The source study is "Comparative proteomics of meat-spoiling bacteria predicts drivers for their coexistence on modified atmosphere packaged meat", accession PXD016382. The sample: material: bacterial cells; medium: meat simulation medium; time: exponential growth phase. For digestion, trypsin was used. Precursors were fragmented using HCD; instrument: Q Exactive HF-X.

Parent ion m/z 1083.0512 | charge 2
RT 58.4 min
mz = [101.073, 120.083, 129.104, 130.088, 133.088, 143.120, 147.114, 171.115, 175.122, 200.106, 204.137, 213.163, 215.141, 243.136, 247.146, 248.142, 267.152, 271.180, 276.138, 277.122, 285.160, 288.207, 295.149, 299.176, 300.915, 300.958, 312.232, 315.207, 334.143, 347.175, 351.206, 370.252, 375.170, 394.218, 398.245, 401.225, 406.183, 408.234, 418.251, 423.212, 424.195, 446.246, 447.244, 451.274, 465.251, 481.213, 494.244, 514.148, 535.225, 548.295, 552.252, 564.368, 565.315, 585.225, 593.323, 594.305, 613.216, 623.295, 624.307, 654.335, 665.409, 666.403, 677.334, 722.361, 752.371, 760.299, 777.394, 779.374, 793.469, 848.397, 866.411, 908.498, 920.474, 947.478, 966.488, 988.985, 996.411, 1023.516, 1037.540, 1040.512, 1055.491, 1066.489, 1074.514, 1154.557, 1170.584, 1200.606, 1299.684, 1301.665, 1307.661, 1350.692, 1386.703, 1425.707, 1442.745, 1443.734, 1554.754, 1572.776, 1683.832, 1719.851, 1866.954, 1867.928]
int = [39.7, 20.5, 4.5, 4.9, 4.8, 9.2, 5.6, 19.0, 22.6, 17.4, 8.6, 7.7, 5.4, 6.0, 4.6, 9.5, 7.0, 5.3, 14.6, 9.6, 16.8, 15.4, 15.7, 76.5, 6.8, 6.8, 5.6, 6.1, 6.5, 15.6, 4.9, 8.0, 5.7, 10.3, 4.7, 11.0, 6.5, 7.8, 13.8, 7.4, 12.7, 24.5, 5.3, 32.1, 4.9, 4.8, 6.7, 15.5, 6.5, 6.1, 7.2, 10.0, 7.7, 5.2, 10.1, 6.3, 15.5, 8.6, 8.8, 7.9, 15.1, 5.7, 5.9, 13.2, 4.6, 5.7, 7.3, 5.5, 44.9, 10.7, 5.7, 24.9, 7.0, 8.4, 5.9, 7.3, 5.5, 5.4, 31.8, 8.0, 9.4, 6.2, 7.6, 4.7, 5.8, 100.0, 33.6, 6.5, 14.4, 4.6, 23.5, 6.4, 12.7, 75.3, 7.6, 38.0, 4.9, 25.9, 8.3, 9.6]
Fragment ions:
  1200.606 y10
  299.176 b3
  1443.734 y13
  793.469 y7
  101.073 imm. Q
  1572.776 y14
  1299.684 y11
  451.274 y3
  1037.540 y9
  1719.851 y15
  908.498 y8
  446.246 b4
  1386.703 y12
  175.122 y1
  120.083 imm. F
  171.115 b2
  200.106 int AQ
  295.149 int FF
  347.175 int AQF
  288.207 y2
  665.409 y5
  276.138 int QF
  418.251 a4
  722.361 b6
  424.195 int FFE
  593.323 b5
  277.122 int FE
  248.142 int QF-CO
  143.120 a2
  947.478 b9-H2O
  1554.754 y14-H2O
  423.212 int QFF
  988.985 y17-H2O^2
  552.252 int QFFE
  267.152 int FF-CO
  494.244 int AQFF
  406.183 int FFE-H2O
  334.143 int FEG
  866.411 b8
  215.141 int TL
  271.180 a3
  481.213 int FFEG
Putative peptide: VAQFFEGSVYEDGATLYLR
Confidence in the match: 99%
Alternative assignments: none in contention
Precursor error: +18.5 ppm
Order not shown by the fragments: V1-A2, G13-A14, T15-L16